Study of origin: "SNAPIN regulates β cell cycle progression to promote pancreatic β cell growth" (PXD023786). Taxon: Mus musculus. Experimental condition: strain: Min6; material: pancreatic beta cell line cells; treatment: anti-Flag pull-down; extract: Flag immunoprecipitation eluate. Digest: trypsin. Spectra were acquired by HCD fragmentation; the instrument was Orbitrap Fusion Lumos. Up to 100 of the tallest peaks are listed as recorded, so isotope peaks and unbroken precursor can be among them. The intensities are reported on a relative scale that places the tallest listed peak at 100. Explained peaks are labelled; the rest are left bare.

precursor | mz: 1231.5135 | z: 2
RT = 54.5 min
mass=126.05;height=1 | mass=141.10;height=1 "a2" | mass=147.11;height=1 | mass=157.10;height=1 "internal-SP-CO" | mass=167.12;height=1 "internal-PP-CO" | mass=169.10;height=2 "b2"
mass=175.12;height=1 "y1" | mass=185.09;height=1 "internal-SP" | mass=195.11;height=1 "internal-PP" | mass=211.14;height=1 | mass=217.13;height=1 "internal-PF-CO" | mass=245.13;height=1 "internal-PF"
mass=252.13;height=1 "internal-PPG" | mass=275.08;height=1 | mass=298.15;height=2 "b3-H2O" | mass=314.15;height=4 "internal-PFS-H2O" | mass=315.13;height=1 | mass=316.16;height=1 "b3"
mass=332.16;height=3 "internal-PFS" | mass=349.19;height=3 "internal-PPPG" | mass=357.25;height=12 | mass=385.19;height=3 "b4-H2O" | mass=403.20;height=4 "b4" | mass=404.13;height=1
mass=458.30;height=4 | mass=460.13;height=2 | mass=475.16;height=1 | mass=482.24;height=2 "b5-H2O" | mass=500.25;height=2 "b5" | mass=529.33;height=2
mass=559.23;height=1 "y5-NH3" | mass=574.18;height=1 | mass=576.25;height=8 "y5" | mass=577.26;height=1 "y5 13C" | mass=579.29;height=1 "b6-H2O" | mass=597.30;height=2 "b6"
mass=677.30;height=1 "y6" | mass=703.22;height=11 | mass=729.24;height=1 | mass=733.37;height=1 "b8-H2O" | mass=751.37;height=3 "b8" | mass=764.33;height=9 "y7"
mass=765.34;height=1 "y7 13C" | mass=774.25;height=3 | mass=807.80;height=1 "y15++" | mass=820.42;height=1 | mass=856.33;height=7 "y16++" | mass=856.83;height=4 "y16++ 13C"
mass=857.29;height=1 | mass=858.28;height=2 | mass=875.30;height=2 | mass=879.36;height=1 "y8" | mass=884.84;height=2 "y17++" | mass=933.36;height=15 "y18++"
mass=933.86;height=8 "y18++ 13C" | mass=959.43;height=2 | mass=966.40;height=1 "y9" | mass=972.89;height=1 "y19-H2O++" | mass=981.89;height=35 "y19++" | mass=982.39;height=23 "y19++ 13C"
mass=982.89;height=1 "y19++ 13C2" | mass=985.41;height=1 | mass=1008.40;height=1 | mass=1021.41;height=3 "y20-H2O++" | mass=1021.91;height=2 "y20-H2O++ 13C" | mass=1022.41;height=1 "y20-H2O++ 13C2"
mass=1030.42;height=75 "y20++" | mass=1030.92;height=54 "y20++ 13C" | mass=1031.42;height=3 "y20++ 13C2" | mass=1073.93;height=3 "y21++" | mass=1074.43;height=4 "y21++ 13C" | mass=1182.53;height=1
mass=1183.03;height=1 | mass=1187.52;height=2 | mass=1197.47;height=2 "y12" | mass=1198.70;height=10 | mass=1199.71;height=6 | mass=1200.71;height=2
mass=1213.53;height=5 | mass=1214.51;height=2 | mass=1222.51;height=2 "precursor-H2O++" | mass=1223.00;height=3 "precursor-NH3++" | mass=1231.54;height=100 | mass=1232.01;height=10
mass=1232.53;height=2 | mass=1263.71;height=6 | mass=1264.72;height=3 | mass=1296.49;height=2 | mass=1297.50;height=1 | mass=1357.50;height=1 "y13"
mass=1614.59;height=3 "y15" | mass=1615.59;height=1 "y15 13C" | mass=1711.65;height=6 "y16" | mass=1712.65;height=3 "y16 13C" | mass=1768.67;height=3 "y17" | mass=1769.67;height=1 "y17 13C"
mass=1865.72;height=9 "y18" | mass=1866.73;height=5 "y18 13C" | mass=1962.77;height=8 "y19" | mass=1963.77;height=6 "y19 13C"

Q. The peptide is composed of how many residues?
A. 24 residues.

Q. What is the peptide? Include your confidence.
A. APFSPPPGPPC(cam)C(cam)SGSSDSTPGC(cam)SR
Est. probability: 0.99

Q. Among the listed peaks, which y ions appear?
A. y1, y5, y6, y7, y8, y9, y12, y13, y15, y16, y17, y18, y19, y20 and y21.

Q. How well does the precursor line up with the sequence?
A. Since the calculated m/z is 1231.5121, the error works out to +1.1 ppm.